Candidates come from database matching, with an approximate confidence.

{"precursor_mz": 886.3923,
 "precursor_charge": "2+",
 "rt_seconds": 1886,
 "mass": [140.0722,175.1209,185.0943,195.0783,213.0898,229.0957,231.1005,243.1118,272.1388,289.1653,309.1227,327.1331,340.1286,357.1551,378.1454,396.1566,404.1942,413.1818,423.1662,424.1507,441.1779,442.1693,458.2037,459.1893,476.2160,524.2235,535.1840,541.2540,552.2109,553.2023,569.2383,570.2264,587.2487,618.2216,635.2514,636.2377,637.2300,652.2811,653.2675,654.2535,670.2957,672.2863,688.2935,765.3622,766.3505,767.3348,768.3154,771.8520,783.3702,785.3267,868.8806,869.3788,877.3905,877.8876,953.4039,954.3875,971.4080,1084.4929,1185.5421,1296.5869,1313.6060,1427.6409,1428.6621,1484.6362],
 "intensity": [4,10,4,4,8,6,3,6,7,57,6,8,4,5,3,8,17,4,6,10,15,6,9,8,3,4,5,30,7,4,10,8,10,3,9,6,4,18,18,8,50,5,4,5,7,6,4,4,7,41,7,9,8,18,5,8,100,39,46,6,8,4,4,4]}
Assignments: {"175.1209": "y1", "289.1653": "y2", "404.1942": "y3", "541.2540": "y4", "670.2957": "y5", "785.3267": "y6", "971.4080": "y7", "1084.4929": "y8", "1185.5421": "y9", "1313.6060": "y10", "1427.6409": "y11", "231.1005": "b2", "459.1893": "b4", "587.2487": "b5", "688.2935": "b6", "272.1388": "y2-NH3", "524.2235": "y4-NH3", "652.2811": "y5-H2O", "653.2675": "y5-NH3", "953.4039": "y7-H2O", "954.3875": "y7-NH3", "1296.5869": "y10-NH3", "213.0898": "b2-H2O", "327.1331": "b3-H2O", "441.1779": "b4-H2O", "569.2383": "b5-H2O", "570.2264": "b5-NH3", "783.3702": "b7-H2O", "877.3905": "precursor-H2O(2+)", "877.8876": "precursor-NH3(2+)", "229.0957": "internal-NN", "243.1118": "internal-NQ", "357.1551": "internal-NNQ", "458.2037": "internal-TNNQ"}
Proposed peptides:
1. ETNNQTIWDEHDNR (99%)
Modified residues: none | Chemical formula: C72H106N24O29 | Calculated monoisotopic mass: 1770.7558 Da | Precursor mass error: +8.1 ppm | Share of listed intensity explained: 79% | Protein's organism: Homo sapiens

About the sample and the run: The sample comes from Homo sapiens. Fragmentation: HCD.